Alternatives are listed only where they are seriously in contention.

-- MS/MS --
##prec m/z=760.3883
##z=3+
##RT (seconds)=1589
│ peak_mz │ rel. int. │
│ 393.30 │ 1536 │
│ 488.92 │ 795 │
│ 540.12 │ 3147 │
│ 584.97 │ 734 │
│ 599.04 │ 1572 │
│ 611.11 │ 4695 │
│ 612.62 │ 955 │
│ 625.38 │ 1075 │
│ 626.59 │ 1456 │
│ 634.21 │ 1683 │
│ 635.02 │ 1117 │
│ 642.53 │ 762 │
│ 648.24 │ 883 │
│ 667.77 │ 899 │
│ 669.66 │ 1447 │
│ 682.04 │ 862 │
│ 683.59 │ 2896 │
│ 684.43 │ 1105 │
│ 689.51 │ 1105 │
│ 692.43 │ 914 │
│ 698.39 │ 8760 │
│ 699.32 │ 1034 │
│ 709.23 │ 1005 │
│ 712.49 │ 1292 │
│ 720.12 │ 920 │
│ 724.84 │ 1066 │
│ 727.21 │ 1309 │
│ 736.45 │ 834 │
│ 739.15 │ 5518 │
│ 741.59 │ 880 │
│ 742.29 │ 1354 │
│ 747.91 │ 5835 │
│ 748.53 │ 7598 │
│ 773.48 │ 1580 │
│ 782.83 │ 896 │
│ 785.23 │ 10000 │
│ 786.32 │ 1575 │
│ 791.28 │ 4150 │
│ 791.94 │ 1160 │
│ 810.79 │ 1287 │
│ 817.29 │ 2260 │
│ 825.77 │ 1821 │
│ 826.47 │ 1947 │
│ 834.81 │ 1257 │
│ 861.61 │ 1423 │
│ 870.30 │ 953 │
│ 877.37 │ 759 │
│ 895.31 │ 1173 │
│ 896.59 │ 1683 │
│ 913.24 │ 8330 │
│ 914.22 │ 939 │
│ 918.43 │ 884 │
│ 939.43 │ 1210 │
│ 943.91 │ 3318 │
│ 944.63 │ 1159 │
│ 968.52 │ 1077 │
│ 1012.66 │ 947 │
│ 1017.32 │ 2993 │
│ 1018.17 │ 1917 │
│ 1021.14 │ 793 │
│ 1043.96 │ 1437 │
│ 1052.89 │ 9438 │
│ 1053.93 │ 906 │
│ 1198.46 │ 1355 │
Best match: ISPKIETAVAADAVQSSAM[Oxidation]M[Oxidation]AR
Certainty: almost certain
Alternative assignments: none close
Modifications: oxidation on M19 and oxidation on M20 | Monoisotopic mass: 2278.1297 Da | Precursor error: +5.9 ppm | From protein: Cell wall hydrolase/muramidase (acm2, F9URD9)
Interpreted peaks:
540.12,y4
611.11,y5
698.39,y6
785.23,y7
913.24,y8
1198.46,y11
720.12,y14(2+)
939.43,b9
599.04,b12(2+)
634.21,b13(2+)
747.91,b15(2+)
791.28,b16(2+)
834.81,b17(2+)
870.30,b18(2+)
943.91,b19(2+)
1017.32,b20(2+)
1052.89,b21(2+)
895.31,y8-H2O
625.38,b13-H2O(2+)
393.30,y3 or y7(2+)
699.32,y6+i
786.32,y7+i
914.22,y8+i

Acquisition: Sample: Lactiplantibacillus plantarum WCFS1. Sample details: strain: WCFS1; material: culture supernatant proteins; medium: chemically defined medium; extract: TCA precipitation, SDS-PAGE gel slices; genotype: wild type; fraction: gel slice 1. Proteins were cut into peptides with trypsin. Instrument: LTQ Orbitrap; fragmentation: CID. The fragment scans are low resolution (about ±0.5 m/z).